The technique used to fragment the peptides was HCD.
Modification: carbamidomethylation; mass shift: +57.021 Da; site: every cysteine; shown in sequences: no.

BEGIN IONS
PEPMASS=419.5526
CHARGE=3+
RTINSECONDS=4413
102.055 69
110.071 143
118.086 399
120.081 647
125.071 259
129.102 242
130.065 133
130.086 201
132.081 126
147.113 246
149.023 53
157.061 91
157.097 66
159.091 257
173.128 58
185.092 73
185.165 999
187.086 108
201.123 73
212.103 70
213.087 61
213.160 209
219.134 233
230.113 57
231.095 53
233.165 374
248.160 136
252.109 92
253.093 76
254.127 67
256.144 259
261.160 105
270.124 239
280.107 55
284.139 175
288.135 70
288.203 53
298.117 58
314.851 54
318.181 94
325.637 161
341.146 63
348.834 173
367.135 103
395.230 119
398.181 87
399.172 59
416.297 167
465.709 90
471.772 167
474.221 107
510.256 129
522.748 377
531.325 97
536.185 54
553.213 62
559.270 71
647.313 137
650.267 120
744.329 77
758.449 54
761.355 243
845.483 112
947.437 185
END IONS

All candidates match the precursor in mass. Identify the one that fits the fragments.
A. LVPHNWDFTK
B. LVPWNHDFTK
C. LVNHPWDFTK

Answer: B

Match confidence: 0.99
Peak assignments: {"a2": 185.165, "immonium F": 120.081, "y8 2+": 522.748, "int PW-CO": 256.144, "immonium W": 159.091, "y1": 147.113, "y6": 761.355, "y1-H2O": 129.102, "b2": 213.160, "y1-NH3": 130.086, "y7": 947.437, "int PW": 284.139, "y8 3+": 348.834, "immonium H": 110.071, "y5": 647.313, "y2": 248.160, "y4": 510.256, "int PWNHD": 650.267, "y3": 395.230, "y7 2+": 474.221, "int NHD": 367.135, "int NH": 252.109, "y7-NH3 2+": 465.709, "int PWN": 398.181, "y6-NH3": 744.329, "int HD": 253.093, "int WNHD": 553.213}